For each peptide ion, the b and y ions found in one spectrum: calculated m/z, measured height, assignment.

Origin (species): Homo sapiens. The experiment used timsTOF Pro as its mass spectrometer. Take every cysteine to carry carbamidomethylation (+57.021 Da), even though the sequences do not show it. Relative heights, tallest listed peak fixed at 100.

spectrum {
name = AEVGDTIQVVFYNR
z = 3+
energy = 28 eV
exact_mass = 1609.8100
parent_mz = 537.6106
      Mass      int % assignment
--------------------------------
   300.150         84       y4^2
   452.225         66         y3
   573.251         52         b6
   599.294         56         y4
   686.336         71         b7
   698.362        100         y5
   797.430         50         y6
   814.394         18         b8
   925.489         53         y7
  1038.573          6         y8
}

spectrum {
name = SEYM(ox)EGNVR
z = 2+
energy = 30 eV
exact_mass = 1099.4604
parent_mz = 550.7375
      Mass      int % assignment
--------------------------------
   217.082         20         b2
   380.145         14         b3
   388.230         20         y3
   445.252         40         y4
   527.181         17         b4
   574.294        100         y5
   656.223         14         b5
   713.245         10         b6
   721.330         55         y6
   884.393         46         y7
}

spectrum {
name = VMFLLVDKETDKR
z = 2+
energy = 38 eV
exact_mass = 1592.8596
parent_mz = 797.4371
      Mass      int % assignment
--------------------------------
   303.214         46         y2
   378.185         59         b3
   491.269         61         b4
   519.289        100         y4
   604.353         83         b5
   648.331         49         y5
   776.426         68         y6
   891.453         58         y7
   990.521         72         y8
  1103.605         52         y9
  1216.690         57        y10
  1291.660         46        b11
  1363.758         80        y11
}

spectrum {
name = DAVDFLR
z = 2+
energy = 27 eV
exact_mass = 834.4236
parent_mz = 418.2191
      Mass      int % assignment
--------------------------------
   288.203         17         y2
   435.271         61         y3
   550.298        100         y4
   649.367         95         y5
   720.404         23         y6
}